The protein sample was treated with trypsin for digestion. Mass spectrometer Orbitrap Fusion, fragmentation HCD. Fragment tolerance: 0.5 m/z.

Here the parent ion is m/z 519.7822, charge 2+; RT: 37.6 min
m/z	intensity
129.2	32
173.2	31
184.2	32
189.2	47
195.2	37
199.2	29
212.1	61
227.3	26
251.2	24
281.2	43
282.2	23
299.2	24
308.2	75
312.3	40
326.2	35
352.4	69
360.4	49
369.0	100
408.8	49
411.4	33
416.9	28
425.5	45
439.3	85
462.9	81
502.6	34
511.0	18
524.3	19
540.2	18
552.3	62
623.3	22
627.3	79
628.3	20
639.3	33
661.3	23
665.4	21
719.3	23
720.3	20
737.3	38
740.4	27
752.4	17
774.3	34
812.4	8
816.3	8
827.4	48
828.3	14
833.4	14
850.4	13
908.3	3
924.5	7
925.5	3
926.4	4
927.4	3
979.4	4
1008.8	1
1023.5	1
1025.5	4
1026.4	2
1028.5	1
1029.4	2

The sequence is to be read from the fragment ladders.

With a charge of 2+, the precursor at m/z 519.7822 amounts to 1037.550 Da as a neutral molecule.

y ladder (C-terminus first), start = water + proton (19.018):
y2 189.2: +170.2 = a mass that would fit A + V, or G + L/I
y4 439.3: +250.1 = a mass that would fit C + F, or C + M(+15.99), or H + L/I, or S + Y
y5 540.2: +100.9 = T
y6 627.3: +87.1 = S
y7 740.4: +113.1 = L/I
y8 827.4: +87.0 = S
y9 924.5: +97.1 = P
Intact peptide (MH+) less the final y ion: 114.1 = N

Series: b; read from: N-terminus; start: a proton (1.007):
b2 212.1: +211.1 = a mass that would fit N + P
b3 299.2: +87.1 = S
b(n) 737.3: +438.1 = a gap of unknown composition
b(n) 850.4: +113.1 = L/I
Last b ion to whole peptide (MH+, less water): 170.1 = a mass that would fit A + V, or G + L/I

From b 737.3, y 439.3 and the neutral mass: 137.0 = H

Sequence with mass gaps: NPSLSTHL[170.2]. Each L may be isoleucine.

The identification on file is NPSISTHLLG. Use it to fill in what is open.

170.2 Da is LG, whose residues add up to 170.106.
Total: 1037.551 Da calculated, 1037.550 Da from the precursor.

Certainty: confident, 99%
Assigned peaks:
a2+	184.2
y2+	189.2
b2+	212.1
b3-H2O+	281.2
b3+	299.2
y4+	439.3
y9++	462.9
parent-H2O++	511.0
y5+	540.2
y6+	627.3
y6+ 13C	628.3
b7-H2O+	719.3
b7+	737.3
y7+	740.4
y8+	827.4
y8+ 13C	828.3
b8-NH3+	833.4
b8+	850.4
y9+	924.5
y9+ 13C	925.5